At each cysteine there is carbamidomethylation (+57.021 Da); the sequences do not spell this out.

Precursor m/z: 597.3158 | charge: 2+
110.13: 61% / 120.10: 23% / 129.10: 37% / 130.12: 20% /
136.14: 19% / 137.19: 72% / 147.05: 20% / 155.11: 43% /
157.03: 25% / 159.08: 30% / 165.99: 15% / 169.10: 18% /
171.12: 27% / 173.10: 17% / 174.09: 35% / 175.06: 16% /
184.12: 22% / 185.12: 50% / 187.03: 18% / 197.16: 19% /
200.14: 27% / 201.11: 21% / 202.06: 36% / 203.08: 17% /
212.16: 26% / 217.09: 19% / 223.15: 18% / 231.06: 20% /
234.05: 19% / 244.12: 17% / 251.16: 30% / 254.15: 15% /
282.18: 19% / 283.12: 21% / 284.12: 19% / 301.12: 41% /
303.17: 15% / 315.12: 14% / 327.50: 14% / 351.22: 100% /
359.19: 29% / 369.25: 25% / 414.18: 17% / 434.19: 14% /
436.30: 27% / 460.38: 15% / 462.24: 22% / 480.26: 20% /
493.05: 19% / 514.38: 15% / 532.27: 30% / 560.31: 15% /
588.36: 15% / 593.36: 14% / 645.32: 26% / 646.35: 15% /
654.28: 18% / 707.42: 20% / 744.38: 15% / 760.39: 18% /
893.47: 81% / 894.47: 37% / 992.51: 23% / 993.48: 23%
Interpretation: NSVGENIEPVK[Label:13C(6)15N(2)], 99%
Modifications: a heavy SILAC label on K11 | Chemical formula: C44[13C]6H84N12[15N]2O19 | Matched intensity: 40% | Backbone bonds with an ion: 8 of 10 | Order taken from the database: N1-S2, G4-E5
Identified fragments: y(1)-H2O 137.19 | y(1) 155.11 | a(2) 174.09 | b(2)-H2O 184.12 | b(2)-NH3 185.12 | b(2) 202.06 | y(2) 254.15 | b(3)-H2O 283.12 | b(3) 301.12 | y(3) 351.22 | y(4)-H2O 462.24 | y(4) 480.26 | parent-H2O^2 588.36 | y(5) 593.36 | y(6) 707.42 | y(8) 893.47 | y(8) 13C 894.47 | y(9) 992.51

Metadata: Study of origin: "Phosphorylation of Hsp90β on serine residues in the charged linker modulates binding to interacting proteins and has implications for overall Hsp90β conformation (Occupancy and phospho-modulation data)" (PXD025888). Species: Homo sapiens. The mass spectrometer was Orbitrap Fusion. Expect fragment mass errors of up to 0.5 m/z.